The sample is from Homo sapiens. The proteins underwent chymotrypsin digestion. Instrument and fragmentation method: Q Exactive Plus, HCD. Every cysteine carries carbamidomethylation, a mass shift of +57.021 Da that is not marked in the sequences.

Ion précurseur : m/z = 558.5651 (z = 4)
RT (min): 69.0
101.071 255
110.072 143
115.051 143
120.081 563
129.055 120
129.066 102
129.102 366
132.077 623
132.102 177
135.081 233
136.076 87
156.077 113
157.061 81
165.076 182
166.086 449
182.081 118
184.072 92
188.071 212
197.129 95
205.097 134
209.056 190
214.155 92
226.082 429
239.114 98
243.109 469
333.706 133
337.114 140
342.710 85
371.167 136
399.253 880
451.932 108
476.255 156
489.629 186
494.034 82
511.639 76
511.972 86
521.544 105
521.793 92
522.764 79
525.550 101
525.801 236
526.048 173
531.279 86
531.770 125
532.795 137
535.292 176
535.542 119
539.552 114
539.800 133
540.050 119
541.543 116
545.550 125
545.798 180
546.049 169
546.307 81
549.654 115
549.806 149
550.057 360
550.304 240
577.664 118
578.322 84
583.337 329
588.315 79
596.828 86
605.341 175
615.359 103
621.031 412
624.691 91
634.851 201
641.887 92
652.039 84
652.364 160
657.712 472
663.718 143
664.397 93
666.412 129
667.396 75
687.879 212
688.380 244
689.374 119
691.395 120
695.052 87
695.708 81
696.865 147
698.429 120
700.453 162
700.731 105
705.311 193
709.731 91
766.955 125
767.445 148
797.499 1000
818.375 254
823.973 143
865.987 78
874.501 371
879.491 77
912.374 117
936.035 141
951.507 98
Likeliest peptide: NQQLTNHIRDTLPGLRNKL
Conf.: secure
PTMs: none
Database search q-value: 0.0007
Protein match: Dynamin-1 (DNM1, Q05193)
Residues: 282-300
Fragment ions:
imm. Q: 101.071
imm. H: 110.072
y_1: 132.102
b_2-NH3: 226.082
b_2: 243.109
b_3: 371.167
y_7²⁺: 399.253
y_13³⁺: 511.639
y_13³⁺ isotope: 511.972
y_14³⁺: 549.654
y_15³⁺: 583.337
y_16³⁺: 621.031
y_11²⁺: 641.887
y_17³⁺: 663.718
y_12²⁺: 698.429
y_6: 700.453
y_13²⁺: 766.955
y_7: 797.499
y_14²⁺: 823.973
y_15-NH3²⁺: 865.987
y_15²⁺: 874.501